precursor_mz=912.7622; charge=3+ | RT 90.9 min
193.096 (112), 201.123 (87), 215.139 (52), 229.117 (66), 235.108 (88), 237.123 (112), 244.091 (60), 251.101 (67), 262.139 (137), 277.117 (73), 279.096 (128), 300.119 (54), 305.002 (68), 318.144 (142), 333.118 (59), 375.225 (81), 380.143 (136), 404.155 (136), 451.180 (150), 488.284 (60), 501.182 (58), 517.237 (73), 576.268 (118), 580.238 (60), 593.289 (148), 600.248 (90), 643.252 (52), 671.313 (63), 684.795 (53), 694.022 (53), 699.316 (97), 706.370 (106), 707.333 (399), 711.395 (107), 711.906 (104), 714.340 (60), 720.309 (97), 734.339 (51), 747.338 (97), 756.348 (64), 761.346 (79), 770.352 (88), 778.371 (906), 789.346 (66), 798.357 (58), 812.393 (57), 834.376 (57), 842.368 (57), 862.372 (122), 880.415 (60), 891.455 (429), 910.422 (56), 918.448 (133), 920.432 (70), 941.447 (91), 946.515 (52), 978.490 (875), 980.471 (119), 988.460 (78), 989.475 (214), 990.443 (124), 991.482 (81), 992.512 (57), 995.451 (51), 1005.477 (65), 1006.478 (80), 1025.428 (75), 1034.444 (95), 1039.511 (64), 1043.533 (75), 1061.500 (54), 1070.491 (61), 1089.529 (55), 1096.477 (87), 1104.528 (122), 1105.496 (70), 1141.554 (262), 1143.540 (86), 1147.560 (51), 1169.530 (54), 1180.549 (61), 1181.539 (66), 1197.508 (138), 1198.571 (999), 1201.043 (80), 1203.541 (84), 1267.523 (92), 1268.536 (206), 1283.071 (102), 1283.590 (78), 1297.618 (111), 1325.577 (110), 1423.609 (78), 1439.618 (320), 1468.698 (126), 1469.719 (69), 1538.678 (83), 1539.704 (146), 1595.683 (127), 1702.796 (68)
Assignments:
201.123 internal SI
229.117 internal LD
235.108 internal YA
251.101 internal YS
262.139 y2
277.117 internal FE
279.096 internal YD
318.144 b3-H2O
333.118 internal NW[+31.9898]
375.225 y3
380.143 internal TYD
404.155 internal ANW[+31.9898]
451.180 b4
517.237 internal IANW[+31.9898]
576.268 y4-NH3
580.238 b5-H2O
593.289 y4
707.333 y5
720.309 b13++
761.346 y6-NH3
778.371 y6
789.346 b15-H2O++
798.357 b15++
891.455 y7
920.432 y16++
978.490 y8
1005.477 y18++
1034.444 b9
1061.500 y19-NH3++
1141.554 y9
1143.540 y20++
1180.549 y10-H2O
1181.539 b21++
1197.508 b10
1198.571 y10
1201.043 y21++
1268.536 b11
1297.618 y11
1325.577 b12
1439.618 b13
1468.698 y13
1538.678 b14
1595.683 b15
1702.796 y15
Top candidate: ATYDFELGHYAGNVGYSIANW[+31.9898]LDK, very likely
Chemical formula: C125H174N30O40 | Theoretical neutral mass: 2735.2504 Da | Error: +5.3 ppm | Share of listed intensity explained: 63% | Residues the ladder does not order: A1-Y3, F5-E6, L7-G8, D23-K24

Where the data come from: Digestion was done with trypsin. Acquisition: HCD on Q Exactive HF-X.